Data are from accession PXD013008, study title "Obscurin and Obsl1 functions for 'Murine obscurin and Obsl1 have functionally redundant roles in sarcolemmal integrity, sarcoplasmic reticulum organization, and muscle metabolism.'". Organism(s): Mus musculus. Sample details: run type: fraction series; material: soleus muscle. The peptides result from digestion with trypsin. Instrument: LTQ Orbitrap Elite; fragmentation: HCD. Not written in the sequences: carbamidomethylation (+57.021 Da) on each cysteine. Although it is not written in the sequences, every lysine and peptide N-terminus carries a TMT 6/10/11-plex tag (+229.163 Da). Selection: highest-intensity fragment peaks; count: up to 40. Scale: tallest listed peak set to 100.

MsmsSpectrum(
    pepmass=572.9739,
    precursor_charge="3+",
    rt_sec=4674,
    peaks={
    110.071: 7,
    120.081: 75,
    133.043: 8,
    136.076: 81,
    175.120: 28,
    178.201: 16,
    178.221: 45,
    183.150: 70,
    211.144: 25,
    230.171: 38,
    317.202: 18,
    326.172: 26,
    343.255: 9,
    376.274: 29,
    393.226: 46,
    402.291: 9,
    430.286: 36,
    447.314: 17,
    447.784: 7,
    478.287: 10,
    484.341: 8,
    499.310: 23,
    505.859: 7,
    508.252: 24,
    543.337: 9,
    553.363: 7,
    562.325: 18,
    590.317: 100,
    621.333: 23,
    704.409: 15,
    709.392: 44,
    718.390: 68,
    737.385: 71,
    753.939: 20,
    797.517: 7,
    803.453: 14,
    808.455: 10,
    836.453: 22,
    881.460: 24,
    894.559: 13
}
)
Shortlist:
  SLCFVYPLDFAR, confident
Formula: C78[13C]4H122N17[15N]O20S
Monoisotopic mass: 1715.8908 Da
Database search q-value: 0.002
Cleavage: one end was not made by the enzyme
Assigned peaks:
175.120  y1
393.226  y3
508.252  y4
621.333  y5
718.390  y6
881.460  y7
317.202  b1
430.286  b2
590.317  b3
737.385  b4
836.453  b5
402.291  a2
562.325  a3
709.392  a4
808.455  a5
183.150  internal PL-CO
211.144  internal PL
326.172  internal PLD
120.081  immonium F
133.043  immonium C(cam)
136.076  immonium Y
230.171  intact tag